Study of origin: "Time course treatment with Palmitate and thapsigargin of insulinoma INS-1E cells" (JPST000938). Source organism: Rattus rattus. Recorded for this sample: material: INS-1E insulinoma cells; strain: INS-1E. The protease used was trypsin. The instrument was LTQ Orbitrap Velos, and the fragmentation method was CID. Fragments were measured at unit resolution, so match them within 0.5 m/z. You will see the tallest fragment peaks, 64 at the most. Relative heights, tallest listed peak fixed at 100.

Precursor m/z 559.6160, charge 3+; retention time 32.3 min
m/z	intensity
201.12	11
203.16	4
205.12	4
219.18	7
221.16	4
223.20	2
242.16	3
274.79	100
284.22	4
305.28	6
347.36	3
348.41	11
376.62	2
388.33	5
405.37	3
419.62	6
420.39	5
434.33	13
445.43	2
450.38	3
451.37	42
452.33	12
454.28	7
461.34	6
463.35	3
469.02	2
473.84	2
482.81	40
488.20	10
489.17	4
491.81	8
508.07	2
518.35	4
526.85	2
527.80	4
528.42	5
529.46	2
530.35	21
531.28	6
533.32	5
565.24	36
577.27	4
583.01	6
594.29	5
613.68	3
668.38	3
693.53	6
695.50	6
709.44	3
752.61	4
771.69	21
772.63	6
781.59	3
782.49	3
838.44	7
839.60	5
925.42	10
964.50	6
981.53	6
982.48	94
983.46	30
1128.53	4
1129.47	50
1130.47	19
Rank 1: (itraq8)-EC(cam)DESGFPK(itraq8)
ID confidence: confident, 99%
Modifications: an iTRAQ 8-plex tag on the N-terminus, carbamidomethylation on C2 and an iTRAQ 8-plex tag on K9
Monoisotopic mass: 1675.8337 Da
Precursor mass error: -4.5 ppm
Bond coverage: 8 of 8
Order taken from the database: none
Interpreted peaks:
| m/z | ion |
|---|---|
| 274.79 | y2^2 |
| 348.41 | y3^2 |
| 434.33 | b1 |
| 451.37 | y1 |
| 452.33 | y1+i |
| 463.35 | b5^2 |
| 482.81 | b6-H2O^2 |
| 491.81 | b6^2 |
| 530.35 | y2-H2O |
| 531.28 | y2-H2O+i |
| 565.24 | b7^2 |
| 594.29 | b2 |
| 695.50 | y3 |
| 709.44 | b3 |
| 752.61 | y4 |
| 838.44 | b4 |
| 925.42 | b5 |
| 982.48 | b6 |
| 983.46 | b6+i |
| 1129.47 | b7 |
| 1130.47 | b7+i |